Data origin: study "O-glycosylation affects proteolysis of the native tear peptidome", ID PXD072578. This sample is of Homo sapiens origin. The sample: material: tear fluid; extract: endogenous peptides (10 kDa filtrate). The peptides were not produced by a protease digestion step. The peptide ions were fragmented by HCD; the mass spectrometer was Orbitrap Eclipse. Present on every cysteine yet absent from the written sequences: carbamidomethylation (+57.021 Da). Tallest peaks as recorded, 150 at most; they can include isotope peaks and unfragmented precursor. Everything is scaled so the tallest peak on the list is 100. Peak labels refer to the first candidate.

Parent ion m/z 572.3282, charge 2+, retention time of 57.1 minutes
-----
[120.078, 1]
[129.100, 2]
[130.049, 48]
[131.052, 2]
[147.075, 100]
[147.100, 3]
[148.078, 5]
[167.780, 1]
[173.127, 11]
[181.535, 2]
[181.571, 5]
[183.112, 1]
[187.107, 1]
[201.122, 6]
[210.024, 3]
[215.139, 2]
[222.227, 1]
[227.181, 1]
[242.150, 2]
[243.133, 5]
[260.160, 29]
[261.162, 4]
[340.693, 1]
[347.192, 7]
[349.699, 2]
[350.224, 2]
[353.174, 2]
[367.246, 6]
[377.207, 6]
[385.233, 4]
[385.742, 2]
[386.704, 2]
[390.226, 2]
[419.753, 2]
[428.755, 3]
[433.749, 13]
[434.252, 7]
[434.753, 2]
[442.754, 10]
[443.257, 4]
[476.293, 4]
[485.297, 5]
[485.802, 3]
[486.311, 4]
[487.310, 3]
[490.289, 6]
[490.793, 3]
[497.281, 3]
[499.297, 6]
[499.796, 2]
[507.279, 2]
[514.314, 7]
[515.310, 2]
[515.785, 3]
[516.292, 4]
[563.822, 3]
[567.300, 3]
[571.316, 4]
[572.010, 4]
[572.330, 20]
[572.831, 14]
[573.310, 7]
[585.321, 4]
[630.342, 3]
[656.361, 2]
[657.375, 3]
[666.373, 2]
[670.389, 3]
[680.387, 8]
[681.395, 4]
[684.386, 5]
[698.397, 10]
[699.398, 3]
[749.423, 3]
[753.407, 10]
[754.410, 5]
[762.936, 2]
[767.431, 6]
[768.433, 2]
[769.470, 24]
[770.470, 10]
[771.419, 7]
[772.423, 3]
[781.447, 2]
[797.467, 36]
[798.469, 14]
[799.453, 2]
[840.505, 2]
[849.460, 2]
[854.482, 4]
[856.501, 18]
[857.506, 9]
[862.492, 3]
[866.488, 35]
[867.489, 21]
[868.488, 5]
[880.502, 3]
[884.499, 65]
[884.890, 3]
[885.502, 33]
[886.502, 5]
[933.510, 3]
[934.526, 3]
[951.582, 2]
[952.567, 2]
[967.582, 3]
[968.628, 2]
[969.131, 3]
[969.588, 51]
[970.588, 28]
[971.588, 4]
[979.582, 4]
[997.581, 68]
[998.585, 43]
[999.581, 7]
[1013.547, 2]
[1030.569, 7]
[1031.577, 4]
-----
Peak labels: y1 147.075 | y2 260.160 | y3 347.192 | y6 630.342 | y8 933.510 | y9 1030.569 | y9^2 515.785 | b3 367.246 | b4 514.314 | b6 698.397 | b6^2 349.699 | b7 797.467 | b8 884.499 | b8^2 442.754 | b9 997.581 | b9^2 499.297 | y1-NH3 130.049 | y2-H2O 242.150 | y2-NH3 243.133 | y9-NH3 1013.547 | y9-NH3^2 507.279 | b3-NH3 350.224 | b4-NH3 497.281 | b6-H2O 680.387 | b6-H2O^2 340.693 | b7-H2O^2 390.226 | b8-H2O 866.488 | b8-H2O^2 433.749 | b9-H2O 979.582 | b9-H2O^2 490.289 | a7 769.470 | a8 856.501 | a9 969.588 | p-NH3^2 563.822 | p^2 572.330 | int. SL-CO 173.127 | int. SL-H2O 183.112 | int. SV 187.107 | int. SL 201.122 | int. PRFPSV 684.386 | imm F 120.078 | y1-NH3 iso1 131.052 | y1 iso1 148.078 | y2 iso1 261.162 | b8-H2O^2 iso1 434.252 | b8-H2O^2 iso2 434.753 | b8^2 iso1 443.257 | b9-H2O^2 iso1 490.793 | b9^2 iso1 499.796 | y9^2 iso1 516.292 | p^2 iso1 572.831 | b6-H2O iso1 681.395 | b6 iso1 699.398 | a7 iso1 770.470 | b7 iso1 798.469 | a8 iso1 857.506 | b8-H2O iso1 867.489 | b8-H2O iso2 868.488 | b8 iso1 885.502 | b8 iso2 886.502 | a9 iso1 970.588 | a9 iso2 971.588 | b9 iso1 998.585 | b9 iso2 999.581 | y9 iso1 1031.577
Putative IDs:
* LPRFPSVSLQ (almost certain, 99%)
PTMs: none | Elemental formula: C53H86N14O14 | Theoretical neutral mass: 1142.6448 Da | Precursor mass error: -2.6 ppm | Intensity explained: 84% | Bond coverage: 8 of 9 | Protein: Proline-rich protein 4 (PRR4, Q16378) | Residues: 104-113 | Residues the ladder does not order: P5-S6